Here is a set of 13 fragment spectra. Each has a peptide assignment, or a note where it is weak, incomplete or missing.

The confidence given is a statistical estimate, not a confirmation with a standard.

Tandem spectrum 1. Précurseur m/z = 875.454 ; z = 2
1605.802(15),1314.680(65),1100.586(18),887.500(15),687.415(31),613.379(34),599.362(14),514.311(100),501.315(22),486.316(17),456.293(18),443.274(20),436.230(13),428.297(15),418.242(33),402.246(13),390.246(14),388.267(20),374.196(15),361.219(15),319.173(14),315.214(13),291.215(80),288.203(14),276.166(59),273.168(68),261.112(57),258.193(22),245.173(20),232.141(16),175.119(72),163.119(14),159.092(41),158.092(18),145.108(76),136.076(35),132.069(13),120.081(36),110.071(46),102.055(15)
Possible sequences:
* [iTRAQ4plex]-QYPGSWAEGTLQLR [90%]
Elemental formula: C76[13C]3H120N21[15N]O23; Monoisotopic mass: 1748.8968 Da; Matched intensity: 39%; Backbone bonds with an ion: 6 of 13; Taxon: Mus musculus
Peak annotations: 175.12 is y1, 288.20 is y2, 687.42 is y6, 887.50 is y8, 1314.68 is y12, 273.17 is b1, 436.23 is b2, 158.09 is y1-NH3, 245.17 is a1, 102.06 is immonium E, 136.08 is immonium Y, 159.09 is immonium W, 145.11 is whole tag

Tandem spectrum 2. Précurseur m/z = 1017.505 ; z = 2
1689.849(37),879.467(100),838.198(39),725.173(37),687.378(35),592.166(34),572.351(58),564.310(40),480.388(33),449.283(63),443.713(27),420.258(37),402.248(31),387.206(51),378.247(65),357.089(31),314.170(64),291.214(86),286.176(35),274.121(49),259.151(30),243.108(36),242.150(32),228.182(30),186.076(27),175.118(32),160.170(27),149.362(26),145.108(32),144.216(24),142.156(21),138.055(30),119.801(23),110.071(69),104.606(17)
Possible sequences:
* [Acetyl]-SAIQNLHSFDPFADASK[iTRAQ4plex] [90%]
Elemental formula: C88[13C]3H136N23[15N]O29; Monoisotopic mass: 2032.9976 Da; Matched intensity: 39%; Backbone bonds with an ion: 6 of 16; Taxon: Mus musculus
Peak annotations: 291.21 is y1, 378.25 is y2, 449.28 is y3, 564.31 is y4, 879.47 is y7, 314.17 is b3, 286.18 is a3, 110.07 is immonium H, 145.11 is whole tag

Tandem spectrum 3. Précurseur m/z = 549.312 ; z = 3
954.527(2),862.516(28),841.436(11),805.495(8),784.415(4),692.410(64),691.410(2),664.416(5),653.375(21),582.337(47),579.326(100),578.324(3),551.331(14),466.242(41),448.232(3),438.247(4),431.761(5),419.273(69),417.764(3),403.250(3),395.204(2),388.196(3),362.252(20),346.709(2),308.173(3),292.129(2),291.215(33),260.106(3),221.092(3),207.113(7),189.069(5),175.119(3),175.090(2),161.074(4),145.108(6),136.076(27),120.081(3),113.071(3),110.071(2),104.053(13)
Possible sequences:
* [iTRAQ4plex]-YSALIIGMAYGAK[iTRAQ4plex] [99%]
Elemental formula: C71[13C]6H124N16[15N]2O19S; Monoisotopic mass: 1644.9153 Da; Matched intensity: 93%; Backbone bonds with an ion: 12 of 12; Taxon: Mus musculus
Peak annotations: 291.22 is y1, 362.25 is y2, 419.27 is y3, 582.34 is y4, 653.38 is y5, 784.42 is y6, 841.44 is y7, 954.53 is y8, 308.17 is b1, 395.20 is b2, 466.24 is b3, 579.33 is b4, 692.41 is b5, 805.50 is b6, 862.52 is b7, 448.23 is b3-H2O, 438.25 is a3, 551.33 is a4, 664.42 is a5, 161.07 is internal GM-CO, 189.07 is internal GM, 221.09 is internal YG, 260.11 is internal GMA, 292.13 is internal AYG, 104.05 is immonium M, 136.08 is immonium Y, 145.11 is whole tag

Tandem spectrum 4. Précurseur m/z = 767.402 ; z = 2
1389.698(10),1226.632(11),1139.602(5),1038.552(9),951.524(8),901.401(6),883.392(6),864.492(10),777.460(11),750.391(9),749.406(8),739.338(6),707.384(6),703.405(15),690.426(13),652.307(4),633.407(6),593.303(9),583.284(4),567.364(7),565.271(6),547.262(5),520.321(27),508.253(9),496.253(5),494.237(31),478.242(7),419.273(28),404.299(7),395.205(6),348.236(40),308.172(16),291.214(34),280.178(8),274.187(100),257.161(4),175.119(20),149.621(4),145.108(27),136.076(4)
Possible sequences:
* [iTRAQ4plex]-YSTSSSSGLTAGK[iTRAQ4plex] [99%]
Elemental formula: C59[13C]6H108N16[15N]2O24; Monoisotopic mass: 1532.7926 Da; Matched intensity: 74%; Backbone bonds with an ion: 12 of 12; Taxon: Mus musculus
Peak annotations: 291.21 is y1, 348.24 is y2, 419.27 is y3, 520.32 is y4, 633.41 is y5, 690.43 is y6, 777.46 is y7, 864.49 is y8, 951.52 is y9, 1038.55 is y10, 1139.60 is y11, 1226.63 is y12, 308.17 is b1, 395.21 is b2, 496.25 is b3, 583.28 is b4, 901.40 is b8, 274.19 is y1-NH3, 478.24 is b3-H2O, 565.27 is b4-H2O, 652.31 is b5-H2O, 739.34 is b6-H2O, 883.39 is b8-H2O, 280.18 is a1, 136.08 is immonium Y, 145.11 is whole tag

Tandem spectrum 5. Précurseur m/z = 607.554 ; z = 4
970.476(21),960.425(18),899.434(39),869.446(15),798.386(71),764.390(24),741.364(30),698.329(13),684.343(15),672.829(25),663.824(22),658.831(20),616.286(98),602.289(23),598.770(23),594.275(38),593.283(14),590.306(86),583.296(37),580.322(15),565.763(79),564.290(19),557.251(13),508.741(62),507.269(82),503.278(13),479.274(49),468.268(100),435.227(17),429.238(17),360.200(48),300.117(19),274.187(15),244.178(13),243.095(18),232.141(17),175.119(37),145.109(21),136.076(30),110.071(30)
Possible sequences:
* [iTRAQ4plex]-VVC[Carbamidomethyl]FNHDNTLLATGGTDGHVR [99%]
Elemental formula: C100[13C]3H163N32[15N]O33S; Monoisotopic mass: 2426.1883 Da; Matched intensity: 63%; Backbone bonds with an ion: 16 of 20; Taxon: Mus musculus
Peak annotations: 175.12 is y1, 274.19 is y2, 468.27 is y4, 583.30 is y5, 684.34 is y6, 741.36 is y7, 798.39 is y8, 899.43 is y9, 970.48 is y10, 244.18 is b1, 503.28 is b3, 764.39 is b5, 508.74 is b7++, 565.76 is b8++, 616.29 is b9++, 672.83 is b10++, 590.31 is y12-NH3++, 557.25 is b8-NH3++, 663.82 is b10-H2O++, 110.07 is immonium H, 145.11 is whole tag

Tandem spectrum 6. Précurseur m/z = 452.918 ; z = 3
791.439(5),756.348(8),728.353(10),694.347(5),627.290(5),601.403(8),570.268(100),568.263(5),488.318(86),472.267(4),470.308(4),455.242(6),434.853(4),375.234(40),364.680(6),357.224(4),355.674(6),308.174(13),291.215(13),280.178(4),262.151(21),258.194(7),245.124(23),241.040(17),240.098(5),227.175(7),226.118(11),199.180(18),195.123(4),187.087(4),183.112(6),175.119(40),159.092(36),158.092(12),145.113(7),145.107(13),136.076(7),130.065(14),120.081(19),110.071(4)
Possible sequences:
* [iTRAQ4plex]-YFDWILISR [99%]
Elemental formula: C64[13C]3H97N14[15N]O15; Monoisotopic mass: 1355.7360 Da; Matched intensity: 76%; Backbone bonds with an ion: 8 of 8; Taxon: Mus musculus
Peak annotations: 175.12 is y1, 262.15 is y2, 375.23 is y3, 488.32 is y4, 601.40 is y5, 308.17 is b1, 455.24 is b2, 570.27 is b3, 756.35 is b4, 158.09 is y1-NH3, 245.12 is y2-NH3, 357.22 is y3-H2O, 470.31 is y4-H2O, 280.18 is a1, 728.35 is a4, 199.18 is internal IL-CO, 227.18 is internal IL, 120.08 is immonium F, 136.08 is immonium Y, 159.09 is immonium W

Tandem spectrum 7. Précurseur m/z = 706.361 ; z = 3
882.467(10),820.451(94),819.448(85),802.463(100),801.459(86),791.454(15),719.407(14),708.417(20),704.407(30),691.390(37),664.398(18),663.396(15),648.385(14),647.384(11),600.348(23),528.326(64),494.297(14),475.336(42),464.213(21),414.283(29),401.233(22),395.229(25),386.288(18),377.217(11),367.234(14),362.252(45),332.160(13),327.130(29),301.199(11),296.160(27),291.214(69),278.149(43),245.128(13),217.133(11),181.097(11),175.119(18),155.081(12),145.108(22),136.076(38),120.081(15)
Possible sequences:
* [iTRAQ4plex]-DSSITQGPSFAYGELEK[iTRAQ4plex] [60%]
* something unlisted [40%]
Peak annotations: 291.21 is y1, 719.41 is y5, 882.47 is y6, 120.08 is immonium F, 136.08 is immonium Y, 145.11 is whole tag

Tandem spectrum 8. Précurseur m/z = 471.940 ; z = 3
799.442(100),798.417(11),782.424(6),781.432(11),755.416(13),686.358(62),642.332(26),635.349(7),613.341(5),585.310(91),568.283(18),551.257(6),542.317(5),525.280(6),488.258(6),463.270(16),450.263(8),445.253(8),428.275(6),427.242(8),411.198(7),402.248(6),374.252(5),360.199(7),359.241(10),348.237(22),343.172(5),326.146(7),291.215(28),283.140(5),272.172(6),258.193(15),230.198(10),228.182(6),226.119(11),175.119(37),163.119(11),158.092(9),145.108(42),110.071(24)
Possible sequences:
* [iTRAQ4plex]-AQTVSQINHK[iTRAQ4plex] [90%]
Elemental formula: C55[13C]6H104N18[15N]2O18; Monoisotopic mass: 1412.7979 Da; Matched intensity: 19%; Backbone bonds with an ion: 4 of 9; Taxon: Mus musculus
Peak annotations: 291.22 is y1, 428.28 is y2, 542.32 is y3, 445.25 is b3, 525.28 is y3-NH3, 427.24 is b3-H2O, 613.34 is b5-H2O, 110.07 is immonium H, 145.11 is whole tag

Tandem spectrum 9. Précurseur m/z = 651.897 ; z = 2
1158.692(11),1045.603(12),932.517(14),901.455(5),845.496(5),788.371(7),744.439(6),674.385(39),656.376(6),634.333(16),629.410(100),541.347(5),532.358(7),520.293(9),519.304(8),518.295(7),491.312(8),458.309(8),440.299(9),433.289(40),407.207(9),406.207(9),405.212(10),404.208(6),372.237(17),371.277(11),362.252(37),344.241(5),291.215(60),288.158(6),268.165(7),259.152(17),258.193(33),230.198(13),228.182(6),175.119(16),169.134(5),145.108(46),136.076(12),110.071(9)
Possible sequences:
* [iTRAQ4plex]-LLSTDPVAAK[iTRAQ4plex] [99%]
Elemental formula: C53[13C]6H103N13[15N]2O17; Monoisotopic mass: 1301.7798 Da; Matched intensity: 70%; Backbone bonds with an ion: 9 of 9; Taxon: Mus musculus
Peak annotations: 291.22 is y1, 362.25 is y2, 433.29 is y3, 532.36 is y4, 629.41 is y5, 744.44 is y6, 932.52 is y8, 1045.60 is y9, 258.19 is b1, 371.28 is b2, 458.31 is b3, 674.39 is b5, 344.24 is y2-H2O, 440.30 is b3-H2O, 541.35 is b4-H2O, 656.38 is b5-H2O, 230.20 is a1, 268.17 is internal PVA, 145.11 is whole tag

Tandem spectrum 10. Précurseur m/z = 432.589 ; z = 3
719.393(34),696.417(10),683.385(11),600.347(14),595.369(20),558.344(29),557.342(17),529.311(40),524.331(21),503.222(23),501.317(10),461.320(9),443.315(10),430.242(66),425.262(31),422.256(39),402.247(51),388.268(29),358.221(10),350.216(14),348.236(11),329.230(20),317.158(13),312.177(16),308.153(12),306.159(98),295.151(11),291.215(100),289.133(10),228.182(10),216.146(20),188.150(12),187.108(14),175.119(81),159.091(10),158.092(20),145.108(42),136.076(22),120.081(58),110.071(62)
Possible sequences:
* [iTRAQ4plex]-DGLVATAVLHR [99%]
Elemental formula: C54[13C]3H98N17[15N]O16; Monoisotopic mass: 1294.7479 Da; Matched intensity: 47%; Backbone bonds with an ion: 9 of 10; Taxon: Mus musculus
Peak annotations: 175.12 is y1, 312.18 is y2, 425.26 is y3, 524.33 is y4, 595.37 is y5, 696.42 is y6, 317.16 is b2, 430.24 is b3, 529.31 is b4, 600.35 is b5, 158.09 is y1-NH3, 295.15 is y2-NH3, 683.39 is b6-H2O, 402.25 is a3, 501.32 is a4, 350.22 is internal VLH, 110.07 is immonium H, 145.11 is whole tag

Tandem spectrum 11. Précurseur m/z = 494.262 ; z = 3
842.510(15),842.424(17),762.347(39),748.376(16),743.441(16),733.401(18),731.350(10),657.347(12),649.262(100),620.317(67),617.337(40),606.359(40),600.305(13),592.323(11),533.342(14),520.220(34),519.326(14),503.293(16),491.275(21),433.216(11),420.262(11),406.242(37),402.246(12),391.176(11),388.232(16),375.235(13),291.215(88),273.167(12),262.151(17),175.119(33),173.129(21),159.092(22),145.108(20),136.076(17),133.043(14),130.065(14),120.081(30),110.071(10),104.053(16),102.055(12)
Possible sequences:
* [iTRAQ4plex]-DMEELLSLDK[iTRAQ4plex] [99%]
Elemental formula: C58[13C]6H109N13[15N]2O22S; Monoisotopic mass: 1479.7734 Da; Matched intensity: 45%; Backbone bonds with an ion: 8 of 9
Peak annotations: 291.22 is y1, 406.24 is y2, 519.33 is y3, 606.36 is y4, 391.18 is b2, 520.22 is b3, 649.26 is b4, 762.35 is b5, 388.23 is y2-H2O, 102.06 is immonium E, 104.05 is immonium M, 145.11 is whole tag

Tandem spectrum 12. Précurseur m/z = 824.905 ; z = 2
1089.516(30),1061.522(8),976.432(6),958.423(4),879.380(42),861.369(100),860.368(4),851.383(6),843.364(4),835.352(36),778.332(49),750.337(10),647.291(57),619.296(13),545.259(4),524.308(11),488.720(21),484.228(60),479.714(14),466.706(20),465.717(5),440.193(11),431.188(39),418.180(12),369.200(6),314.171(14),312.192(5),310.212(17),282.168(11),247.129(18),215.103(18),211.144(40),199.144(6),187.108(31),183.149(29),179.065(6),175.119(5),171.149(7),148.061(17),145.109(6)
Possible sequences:
* [iTRAQ4plex]-HSDYMTPLVVDVE [99%]
Elemental formula: C70[13C]3H113N16[15N]O24S; Monoisotopic mass: 1647.7936 Da; Matched intensity: 89%; Backbone bonds with an ion: 10 of 12; Taxon: Mus musculus
Peak annotations: 148.06 is y1, 247.13 is y2, 282.17 is b1, 369.20 is b2, 484.23 is b3, 647.29 is b4, 778.33 is b5, 879.38 is b6, 440.19 is b6++, 976.43 is b7, 488.72 is b7++, 1089.52 is b8, 545.26 is b8++, 861.37 is b6-H2O, 431.19 is b6-H2O++, 958.42 is b7-H2O, 479.71 is b7-H2O++, 619.30 is a4, 750.34 is a5, 851.38 is a6, 1061.52 is a8, 171.15 is internal VV-CO, 183.15 is internal PL-CO, 187.11 is internal VD-CO, 199.14 is internal VV, 211.14 is internal PL, 215.10 is internal VD, 310.21 is internal PLV, 312.19 is internal TPL, 314.17 is internal VVD, 524.31 is internal PLVVD, 145.11 is whole tag

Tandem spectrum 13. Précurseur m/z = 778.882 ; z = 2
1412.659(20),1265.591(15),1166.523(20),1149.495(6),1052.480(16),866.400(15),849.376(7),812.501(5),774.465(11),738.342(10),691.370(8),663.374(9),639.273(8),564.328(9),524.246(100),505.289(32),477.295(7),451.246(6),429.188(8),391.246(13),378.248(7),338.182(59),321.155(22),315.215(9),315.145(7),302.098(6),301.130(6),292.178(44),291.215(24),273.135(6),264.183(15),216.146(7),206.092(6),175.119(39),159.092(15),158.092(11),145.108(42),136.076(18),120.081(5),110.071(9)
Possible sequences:
* [iTRAQ4plex]-FVNWQVDGEYR [99%]
Elemental formula: C69[13C]3H101N18[15N]O20; Monoisotopic mass: 1555.7541 Da; Matched intensity: 83%; Backbone bonds with an ion: 9 of 10; Taxon: Mus musculus
Peak annotations: 175.12 is y1, 338.18 is y2, 524.25 is y4, 639.27 is y5, 738.34 is y6, 866.40 is y7, 1052.48 is y8, 1166.52 is y9, 1265.59 is y10, 292.18 is b1, 391.25 is b2, 505.29 is b3, 691.37 is b4, 158.09 is y1-NH3, 321.16 is y2-NH3, 849.38 is y7-NH3, 1149.50 is y9-NH3, 264.18 is a1, 477.30 is a3, 663.37 is a4, 273.14 is internal NW-CO, 301.13 is internal NW, 302.10 is internal DGE, 315.15 is internal WQ, 429.19 is internal NWQ, 120.08 is immonium F, 136.08 is immonium Y, 159.09 is immonium W, 145.11 is whole tag

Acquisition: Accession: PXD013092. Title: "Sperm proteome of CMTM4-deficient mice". Sample source (organism): Mus musculus. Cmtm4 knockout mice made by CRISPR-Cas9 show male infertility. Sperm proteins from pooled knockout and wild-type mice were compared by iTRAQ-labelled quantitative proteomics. Recorded for this sample: material: sperm; itraq mix: Cmtm4 knockout and wild type. Digested with trypsin. MS instrument: Q Exactive.